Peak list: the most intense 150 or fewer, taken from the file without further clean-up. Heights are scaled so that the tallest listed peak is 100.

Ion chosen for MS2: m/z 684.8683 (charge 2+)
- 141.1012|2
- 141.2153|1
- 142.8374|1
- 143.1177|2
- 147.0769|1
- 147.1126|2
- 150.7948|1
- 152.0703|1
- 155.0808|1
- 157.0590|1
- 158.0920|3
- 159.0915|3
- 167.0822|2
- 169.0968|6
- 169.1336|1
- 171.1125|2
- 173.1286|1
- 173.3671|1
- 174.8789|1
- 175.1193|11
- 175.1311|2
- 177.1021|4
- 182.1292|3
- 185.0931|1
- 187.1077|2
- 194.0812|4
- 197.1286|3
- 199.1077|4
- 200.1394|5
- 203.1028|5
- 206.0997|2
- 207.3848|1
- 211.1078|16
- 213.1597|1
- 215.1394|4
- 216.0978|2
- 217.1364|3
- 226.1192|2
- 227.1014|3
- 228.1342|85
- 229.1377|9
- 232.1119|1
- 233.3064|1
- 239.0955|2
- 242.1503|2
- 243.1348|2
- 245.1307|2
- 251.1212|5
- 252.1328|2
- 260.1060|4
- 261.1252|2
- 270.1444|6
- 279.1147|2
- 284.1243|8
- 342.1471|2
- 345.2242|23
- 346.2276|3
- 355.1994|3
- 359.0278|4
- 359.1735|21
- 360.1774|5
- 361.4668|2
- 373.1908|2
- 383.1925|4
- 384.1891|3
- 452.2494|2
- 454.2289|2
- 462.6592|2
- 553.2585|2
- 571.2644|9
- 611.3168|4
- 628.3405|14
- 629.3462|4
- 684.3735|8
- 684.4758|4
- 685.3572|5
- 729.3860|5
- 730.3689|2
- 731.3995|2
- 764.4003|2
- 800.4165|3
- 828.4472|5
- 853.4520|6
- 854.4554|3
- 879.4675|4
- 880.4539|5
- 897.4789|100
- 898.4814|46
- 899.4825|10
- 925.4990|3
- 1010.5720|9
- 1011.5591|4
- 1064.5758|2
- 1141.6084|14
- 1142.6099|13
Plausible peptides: {"VQMLPATPADVAR": "high"}
Modified residues: none
Calculated monoisotopic mass: 1367.7231 Da
Share of listed intensity explained: 76%
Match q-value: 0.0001
From protein: Uncharacterized protein (MMYC01_202228, A0A175WA50)
Location: 128-140
Measured neutral mass: 1367.722 Da
Annotated peaks: 141.1012 (int PA-CO); 143.1177 (int VA-CO); 158.0920 (y1-NH3); 169.0968 (int PA); 171.1125 (int VA); 175.1193 (y1); 199.1077 (int TP); 200.1394 (a2); 211.1078 (b2-NH3); 217.1364 (int ML-CO); 228.1342 (b2); 229.1377 (b2 isotope); 232.1119 (int QM-CO); 245.1307 (int ML); 252.1328 (int PAT-H2O); 260.1060 (int QM); 270.1444 (int PAT); 284.1243 (int PAD); 342.1471 (b3-NH3); 345.2242 (y3); 346.2276 (y3 isotope); 359.1735 (b3); 360.1774 (b3 isotope); 373.1908 (int QML); 383.1925 (int PADV); 454.2289 (int PADVA); 553.2585 (int PATPAD); 611.3168 (y6-NH3); 628.3405 (y6); 629.3462 (y6 isotope); 729.3860 (y7); 800.4165 (y8); 879.4675 (y9-H2O); 880.4539 (y9-NH3); 897.4789 (y9); 898.4814 (y9 isotope); 899.4825 (y9 2nd isotope); 1010.5720 (y10); 1141.6084 (y11); 1142.6099 (y11 isotope)

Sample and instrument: Species of origin: Madurella mycetomatis. The sample: strain: MM55; material: mycelia; treatment: iron limitation; time: 7 days; medium: iron-deplete yeast nitrogen base with glucose and glutamine, pH 6.5; extract: SDS lysate, FASP tryptic digest. Digestion of the proteins employed trypsin. Which instrument and fragmentation? Q Exactive and HCD.